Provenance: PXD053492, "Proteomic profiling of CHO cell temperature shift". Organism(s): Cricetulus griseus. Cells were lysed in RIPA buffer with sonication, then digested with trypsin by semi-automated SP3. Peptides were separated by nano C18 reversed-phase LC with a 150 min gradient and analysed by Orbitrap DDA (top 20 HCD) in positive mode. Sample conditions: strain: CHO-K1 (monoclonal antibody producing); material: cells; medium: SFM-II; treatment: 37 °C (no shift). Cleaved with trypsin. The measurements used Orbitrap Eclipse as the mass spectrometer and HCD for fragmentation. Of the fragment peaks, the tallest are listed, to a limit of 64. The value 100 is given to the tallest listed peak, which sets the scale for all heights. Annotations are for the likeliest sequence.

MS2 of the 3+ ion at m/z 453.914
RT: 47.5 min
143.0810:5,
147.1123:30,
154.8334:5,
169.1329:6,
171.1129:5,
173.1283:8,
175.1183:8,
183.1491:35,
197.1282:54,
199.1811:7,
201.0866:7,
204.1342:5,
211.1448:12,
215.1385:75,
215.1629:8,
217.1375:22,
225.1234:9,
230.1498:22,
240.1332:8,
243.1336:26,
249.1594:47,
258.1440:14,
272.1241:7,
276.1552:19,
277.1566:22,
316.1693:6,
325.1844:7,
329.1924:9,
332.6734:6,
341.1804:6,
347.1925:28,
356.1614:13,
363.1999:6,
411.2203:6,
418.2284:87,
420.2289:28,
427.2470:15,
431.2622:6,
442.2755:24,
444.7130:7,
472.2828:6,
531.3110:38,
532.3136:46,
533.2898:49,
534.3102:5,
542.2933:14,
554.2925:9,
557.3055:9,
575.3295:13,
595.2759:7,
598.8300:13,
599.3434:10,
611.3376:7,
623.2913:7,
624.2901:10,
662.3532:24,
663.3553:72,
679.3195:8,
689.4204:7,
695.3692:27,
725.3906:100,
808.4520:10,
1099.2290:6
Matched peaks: [(175.12, "y1"), (249.16, "a2"), (277.16, "b2"), (329.19, "y3"), (363.20, "y7²⁺"), (427.25, "y8²⁺"), (442.28, "y4"), (533.29, "y10-H2O²⁺"), (542.29, "y10²⁺"), (557.31, "y5"), (598.83, "y11²⁺"), (725.39, "y7")]
Sequence: YLETKPADLGPR (prob. 0.99)
Modifications: none
Share of listed intensity explained: 26%
Backbone bonds with an ion: 8 of 11
Precursor neutral mass: 1358.720 Da
Order not shown by the fragments: E3-T4, P6-A7, G10-P11
Apparently also in the isolation window: EIMIAAEK/2 at m/z 452.74, with y1 147.11, b2 243.13, y2 276.16, y3 347.19, y4 418.23, y5 531.31, y6 662.35